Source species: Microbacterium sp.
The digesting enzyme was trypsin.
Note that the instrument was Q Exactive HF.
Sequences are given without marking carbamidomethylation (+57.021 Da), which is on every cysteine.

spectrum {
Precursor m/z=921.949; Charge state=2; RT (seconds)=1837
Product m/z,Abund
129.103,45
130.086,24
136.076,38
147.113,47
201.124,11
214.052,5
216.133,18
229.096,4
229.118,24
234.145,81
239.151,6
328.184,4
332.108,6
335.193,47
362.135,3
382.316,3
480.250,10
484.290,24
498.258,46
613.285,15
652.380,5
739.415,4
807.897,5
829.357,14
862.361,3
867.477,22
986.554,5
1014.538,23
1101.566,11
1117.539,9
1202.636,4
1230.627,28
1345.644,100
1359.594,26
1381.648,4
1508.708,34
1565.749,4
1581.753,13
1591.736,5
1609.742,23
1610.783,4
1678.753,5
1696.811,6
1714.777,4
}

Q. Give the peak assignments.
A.
1345.644 → b12
234.145 → y2
335.193 → y3
147.113 → y1
498.258 → y4
129.103 → y1-H2O
136.076 → immonium Y
1508.708 → b13
1230.627 → b11
1359.594 → y12
130.086 → y1-NH3
229.118 → b2
484.290 → b4
1014.538 → b9
1609.742 → b14
867.477 → b8
216.133 → y2-H2O
613.285 → y5
829.357 → y7
1581.753 → a14
201.124 → a2
1101.566 → b10
480.250 → y4-H2O
1696.811 → b15
332.108 → int. SED
807.897 → y14²⁺
652.380 → b6
1678.753 → b15-H2O
1591.736 → b14-H2O
328.184 → b3
739.415 → b7

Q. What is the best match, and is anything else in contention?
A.
#1 VEVRPASQFSEDYTSK (99%)

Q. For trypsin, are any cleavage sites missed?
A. There are none.